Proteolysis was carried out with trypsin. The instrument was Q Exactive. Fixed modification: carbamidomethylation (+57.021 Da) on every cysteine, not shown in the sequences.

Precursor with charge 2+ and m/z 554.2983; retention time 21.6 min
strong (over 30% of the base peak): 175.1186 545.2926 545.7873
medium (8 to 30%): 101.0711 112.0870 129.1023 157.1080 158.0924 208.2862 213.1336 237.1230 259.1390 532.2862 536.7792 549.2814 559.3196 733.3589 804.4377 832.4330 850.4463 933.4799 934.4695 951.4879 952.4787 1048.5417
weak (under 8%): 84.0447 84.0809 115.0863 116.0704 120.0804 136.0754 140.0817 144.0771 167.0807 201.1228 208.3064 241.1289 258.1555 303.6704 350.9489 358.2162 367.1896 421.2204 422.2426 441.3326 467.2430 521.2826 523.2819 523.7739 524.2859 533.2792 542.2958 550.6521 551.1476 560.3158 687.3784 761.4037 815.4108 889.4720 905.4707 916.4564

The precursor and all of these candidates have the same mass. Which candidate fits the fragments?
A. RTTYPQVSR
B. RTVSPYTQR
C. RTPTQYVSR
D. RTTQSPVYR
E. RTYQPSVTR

RTYQPSVTR, choice E.

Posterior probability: 0.99
Assignments: precursor-NH3^2+ = 545.7873, y1 = 175.1186, precursor-H2O^2+ = 545.2926, y8 = 951.4879, b4 = 549.2814, y2-NH3 = 259.1390, y5 = 559.3196, b7 = 832.4330, y1-H2O = 157.1080, y7 = 850.4463, b8 = 933.4799, a7 = 804.4377, imm(R-NH3) = 112.0870, y1-NH3 = 158.0924, b6 = 733.3589, imm(Q) = 101.0711, y8-NH3 = 934.4695, imm(Y) = 136.0754, y6 = 687.3784, imm(Q-NH3) = 84.0447, b2-NH3 = 241.1289, y5-NH3 = 542.2958, b7-NH3 = 815.4108, internal VT = 201.1228, b3 = 421.2204, a4 = 521.2826, b8-NH3 = 916.4564, b6^2+ = 367.1896, b8^2+ = 467.2430, b2 = 258.1555